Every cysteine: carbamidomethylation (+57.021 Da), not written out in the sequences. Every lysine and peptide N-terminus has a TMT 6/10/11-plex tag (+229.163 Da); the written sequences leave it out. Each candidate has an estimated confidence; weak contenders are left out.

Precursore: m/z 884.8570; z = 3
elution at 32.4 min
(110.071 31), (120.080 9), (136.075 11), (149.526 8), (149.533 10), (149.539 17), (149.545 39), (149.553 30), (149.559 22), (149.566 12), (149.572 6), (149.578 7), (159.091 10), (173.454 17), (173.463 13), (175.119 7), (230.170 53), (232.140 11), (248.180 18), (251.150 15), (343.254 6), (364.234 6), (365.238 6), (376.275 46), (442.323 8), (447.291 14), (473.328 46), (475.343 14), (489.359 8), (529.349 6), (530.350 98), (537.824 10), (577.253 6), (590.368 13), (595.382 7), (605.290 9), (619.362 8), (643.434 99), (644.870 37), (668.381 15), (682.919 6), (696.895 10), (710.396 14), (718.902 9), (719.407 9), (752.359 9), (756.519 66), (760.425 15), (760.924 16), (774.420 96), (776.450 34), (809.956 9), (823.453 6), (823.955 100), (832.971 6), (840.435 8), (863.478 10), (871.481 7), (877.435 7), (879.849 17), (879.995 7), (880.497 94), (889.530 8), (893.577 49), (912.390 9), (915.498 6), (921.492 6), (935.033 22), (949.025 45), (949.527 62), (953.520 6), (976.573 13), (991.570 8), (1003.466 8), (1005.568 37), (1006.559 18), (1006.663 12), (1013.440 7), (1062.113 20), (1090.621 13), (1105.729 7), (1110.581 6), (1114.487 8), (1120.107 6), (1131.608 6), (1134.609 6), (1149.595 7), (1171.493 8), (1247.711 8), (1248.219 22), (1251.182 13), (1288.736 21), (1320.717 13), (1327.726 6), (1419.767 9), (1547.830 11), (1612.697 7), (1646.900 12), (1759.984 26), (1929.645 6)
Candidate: MIKNEVDMQVLHLLGPK
Conf.: 0.99
Theoretical neutral mass: 2651.5475 Da
Share of listed intensity explained: 60%
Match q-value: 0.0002
Residues whose order the peaks leave open: M1-E5, V6-D7
Fragment matches: y1 +K at 376.28 | y2 +P at 473.33 | y3 +G at 530.35 | y4 +L at 643.43 | y5 +L at 756.52 | y6 +H at 893.58 | y6(2+) at 447.29 | y7 +L at 1006.66 | y8 +V at 1105.73 | y10(2+) +MQ at 682.92 | b5(2+) at 537.82 | b7 +VD at 1288.74 | b7(2+) at 644.87 | b8 +M at 1419.77 | b8(2+) at 710.40 | b9 +Q at 1547.83 | b9(2+) at 774.42 | b10 +V at 1646.90 | b10(2+) at 823.96 | b11 +L at 1759.98 | b11(2+) at 880.50 | b12(2+) +H at 949.03 | b13(2+) +L at 1005.57 | b14(2+) +L at 1062.11 | b15(2+) +G at 1090.62 | internal LH at 251.15 | internal LHL at 364.23 | immonium H at 110.07 | cleaved tag at 230.17 | b12(2+) 13C at 949.53

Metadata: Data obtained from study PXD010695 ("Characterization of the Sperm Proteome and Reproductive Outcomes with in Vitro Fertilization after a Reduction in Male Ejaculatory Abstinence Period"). The sample was taken from Homo sapiens. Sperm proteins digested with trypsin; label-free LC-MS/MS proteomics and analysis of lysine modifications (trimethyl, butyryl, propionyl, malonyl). The sample: material: sperm from semen; clinical group: normal. Enzymatic digestion was performed using trypsin. Spectra were acquired by HCD fragmentation; the instrument was Orbitrap Fusion.